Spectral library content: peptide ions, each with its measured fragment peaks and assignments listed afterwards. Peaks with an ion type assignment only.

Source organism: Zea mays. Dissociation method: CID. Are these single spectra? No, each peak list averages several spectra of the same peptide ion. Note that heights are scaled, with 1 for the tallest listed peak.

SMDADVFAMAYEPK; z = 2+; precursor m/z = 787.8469
956.443	1.00 = y8
809.372	0.47 = y7
520.168	0.39 = b5
738.341	0.36 = y6
334.101	0.29 = b3
1055.507	0.28 = y9
502.157	0.26 = b5-H2O
355.187	0.25 = y3-H2O
1356.605	0.25 = y12
1170.532	0.18 = y10
433.135	0.16 = int(MDAD)
739.333	0.12 = y6 iso1
766.303	0.12 = b7
405.137	0.10 = b4
302.096	0.09 = int(DAD)
247.074	0.09 = int(MD)
377.141	0.08 = a4
748.279	0.08 = b7-H2O
607.299	0.08 = y5
837.344	0.07 = b8
Probability: 99%